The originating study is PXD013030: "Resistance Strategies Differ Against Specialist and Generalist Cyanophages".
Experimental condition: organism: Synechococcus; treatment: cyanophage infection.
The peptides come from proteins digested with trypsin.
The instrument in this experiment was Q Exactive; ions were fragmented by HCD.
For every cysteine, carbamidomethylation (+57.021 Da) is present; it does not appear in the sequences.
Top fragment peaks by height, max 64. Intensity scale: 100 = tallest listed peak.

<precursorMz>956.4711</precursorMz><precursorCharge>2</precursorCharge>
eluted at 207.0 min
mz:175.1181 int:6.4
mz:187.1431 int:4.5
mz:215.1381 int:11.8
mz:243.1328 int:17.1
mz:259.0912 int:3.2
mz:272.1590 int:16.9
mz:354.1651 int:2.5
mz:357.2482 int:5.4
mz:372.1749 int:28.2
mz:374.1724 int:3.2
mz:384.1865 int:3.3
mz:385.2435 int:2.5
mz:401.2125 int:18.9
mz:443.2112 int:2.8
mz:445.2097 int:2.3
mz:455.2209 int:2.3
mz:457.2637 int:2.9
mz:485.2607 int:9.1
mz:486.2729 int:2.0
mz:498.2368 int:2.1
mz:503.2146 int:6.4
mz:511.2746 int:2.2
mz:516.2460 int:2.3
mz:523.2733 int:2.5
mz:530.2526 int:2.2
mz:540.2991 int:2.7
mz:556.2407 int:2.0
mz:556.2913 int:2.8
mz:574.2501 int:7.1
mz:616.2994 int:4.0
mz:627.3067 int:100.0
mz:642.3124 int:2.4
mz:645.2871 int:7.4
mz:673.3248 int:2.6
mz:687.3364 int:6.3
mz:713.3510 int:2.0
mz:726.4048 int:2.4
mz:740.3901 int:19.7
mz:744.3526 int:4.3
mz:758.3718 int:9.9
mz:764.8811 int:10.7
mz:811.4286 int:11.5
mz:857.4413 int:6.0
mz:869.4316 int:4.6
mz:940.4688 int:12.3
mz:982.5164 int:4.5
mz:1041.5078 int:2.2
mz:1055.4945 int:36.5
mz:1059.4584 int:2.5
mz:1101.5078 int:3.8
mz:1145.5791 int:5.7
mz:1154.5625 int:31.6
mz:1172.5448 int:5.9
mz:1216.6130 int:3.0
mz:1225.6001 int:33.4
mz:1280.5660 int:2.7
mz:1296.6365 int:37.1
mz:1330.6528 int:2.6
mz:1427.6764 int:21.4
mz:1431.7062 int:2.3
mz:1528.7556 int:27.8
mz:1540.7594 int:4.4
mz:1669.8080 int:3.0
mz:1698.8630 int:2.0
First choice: IEELMAAVDEAIPEPER
Confidence in the match: secure, 99%
Modifications: none | Calculated monoisotopic mass: 1910.9295 Da | Cleavages seen: 14 of 16 | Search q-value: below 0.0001 | Observed mass: 1910.928 Da
Fragment ions:
175.12: y(1)
215.14: a(2)
243.13: b(2)
259.09: EE internal
354.17: b(3)-H2O
372.17: b(3)
374.17: ELM internal
384.19: y(3)-NH3
401.21: y(3)
445.21: ELMA internal
457.26: a(4)
485.26: b(4)
503.21: EELM internal
530.25: y(4)
616.30: b(5)
627.31: y(5)
687.34: b(6)
740.39: y(6)
758.37: b(7)
811.43: y(7)
857.44: b(8)
940.47: y(8)
1055.49: y(9)
1101.51: b(10)
1154.56: y(10)
1172.54: b(11)
1225.60: y(11)
1296.64: y(12)
1427.68: y(13)
1540.76: y(14)
1669.81: y(15)